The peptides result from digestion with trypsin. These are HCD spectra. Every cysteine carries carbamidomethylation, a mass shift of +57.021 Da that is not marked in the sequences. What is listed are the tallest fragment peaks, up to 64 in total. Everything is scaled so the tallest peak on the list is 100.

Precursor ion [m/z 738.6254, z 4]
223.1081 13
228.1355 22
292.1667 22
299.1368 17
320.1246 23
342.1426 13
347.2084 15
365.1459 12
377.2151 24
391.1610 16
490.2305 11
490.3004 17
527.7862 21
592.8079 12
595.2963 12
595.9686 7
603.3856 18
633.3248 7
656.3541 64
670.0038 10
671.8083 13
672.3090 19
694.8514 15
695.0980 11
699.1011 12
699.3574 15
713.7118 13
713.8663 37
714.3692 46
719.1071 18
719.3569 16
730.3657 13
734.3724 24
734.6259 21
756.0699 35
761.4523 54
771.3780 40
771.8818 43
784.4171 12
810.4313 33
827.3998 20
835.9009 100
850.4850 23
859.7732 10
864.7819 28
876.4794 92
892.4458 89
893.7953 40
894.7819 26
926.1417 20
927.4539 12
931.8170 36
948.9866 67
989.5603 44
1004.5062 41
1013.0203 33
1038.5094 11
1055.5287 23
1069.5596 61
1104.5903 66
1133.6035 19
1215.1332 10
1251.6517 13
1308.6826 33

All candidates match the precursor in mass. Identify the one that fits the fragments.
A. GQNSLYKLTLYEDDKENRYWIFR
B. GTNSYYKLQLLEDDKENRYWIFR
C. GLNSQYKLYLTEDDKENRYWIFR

The answer is B, GTNSYYKLQLLEDDKENRYWIFR.

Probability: 99%
Identified fragments:
y5 784.4171
y7++ 527.7862
y9++ 656.3541
y10++ 713.8663
y11++ 771.3780
y12++ 835.9009
y13++ 892.4458
y13+++ 595.2963
y14++ 948.9866
y15++ 1013.0203
y16++ 1069.5596
y17++ 1133.6035
y17+++ 756.0699
y18++ 1215.1332
y18+++ 810.4313
y19+++ 864.7819
y20+++ 893.7953
y21+++ 931.8170
b8 927.4539
b9 1055.5287
y12-NH3++ 827.3998
y15-NH3++ 1004.5062
b4-H2O 342.1426
b9-NH3 1038.5094
precursor-NH3++++ 734.3724
internal YK 292.1667
internal NSY 365.1459
y10++ isotope 714.3692
precursor-NH3++++ isotope 734.6259
y11++ isotope 771.8818